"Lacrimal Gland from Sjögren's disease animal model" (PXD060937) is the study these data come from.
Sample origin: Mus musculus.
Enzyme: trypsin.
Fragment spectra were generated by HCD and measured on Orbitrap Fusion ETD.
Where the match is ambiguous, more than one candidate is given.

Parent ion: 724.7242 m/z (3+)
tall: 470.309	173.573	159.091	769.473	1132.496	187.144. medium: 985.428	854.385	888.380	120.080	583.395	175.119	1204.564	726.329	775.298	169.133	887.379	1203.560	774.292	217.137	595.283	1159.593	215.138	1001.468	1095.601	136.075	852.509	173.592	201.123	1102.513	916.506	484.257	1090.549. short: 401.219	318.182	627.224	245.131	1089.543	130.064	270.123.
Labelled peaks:
159.091 → imm W
175.119 → y1
187.144 → a2
215.138 → b2
401.219 → b3
470.309 → y4
484.257 → b4-H2O
583.395 → y5
769.473 → y6
852.509 → y7-CH4SO
916.506 → y7
1095.601 → y9-CH4SO
1159.593 → y9
Proposed sequence: TLWTVLDAIDQM[Oxidation]WLPVVR (probable)
Theoretical neutral mass: 2171.1449 Da
Mass error: +2.7 ppm
Share of listed intensity explained: 42%
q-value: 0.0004
Organism: Mus musculus
Neutral mass: 2171.151 Da
Residues the ladder does not order: T1-L2, T4-I9, D10-Q11, P15-V17